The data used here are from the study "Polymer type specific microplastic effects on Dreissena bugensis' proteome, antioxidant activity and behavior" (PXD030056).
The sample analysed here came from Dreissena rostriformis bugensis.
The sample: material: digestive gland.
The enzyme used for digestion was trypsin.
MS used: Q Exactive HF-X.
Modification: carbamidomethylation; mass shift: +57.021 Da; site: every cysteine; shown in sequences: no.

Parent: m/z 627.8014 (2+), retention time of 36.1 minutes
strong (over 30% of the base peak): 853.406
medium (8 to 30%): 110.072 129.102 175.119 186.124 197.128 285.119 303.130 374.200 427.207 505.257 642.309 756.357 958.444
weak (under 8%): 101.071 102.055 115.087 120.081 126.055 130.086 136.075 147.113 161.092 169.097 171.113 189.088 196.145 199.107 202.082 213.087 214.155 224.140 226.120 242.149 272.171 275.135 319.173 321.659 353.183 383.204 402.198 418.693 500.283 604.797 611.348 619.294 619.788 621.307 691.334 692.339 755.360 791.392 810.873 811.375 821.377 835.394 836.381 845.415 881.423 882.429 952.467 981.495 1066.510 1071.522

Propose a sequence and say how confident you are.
{"TSNVPNHWSGR": "99%"}

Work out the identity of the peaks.
110.072 imm(H)
161.092 a2
175.119 y1
189.088 b2
197.128 int. VP
202.082 int. SN
275.135 a3
285.119 b3-H2O
303.130 b3
319.173 y3
321.659 y5 2+
402.198 b4
418.693 y7-NH3 2+
427.207 y7 2+
505.257 y4
619.294 prec-NH3 2+
642.309 y5
756.357 y6
835.394 y7-H2O
836.381 y7-NH3
853.406 y7
952.467 y8
1066.510 y9

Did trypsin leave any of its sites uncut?
Count: 0.

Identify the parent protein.
Thaumatin-like protein (DPMN_098694, A0A9D4LE47, Dreissena polymorpha), residues 52 to 62.

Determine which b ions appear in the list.
b2, b3 and b4.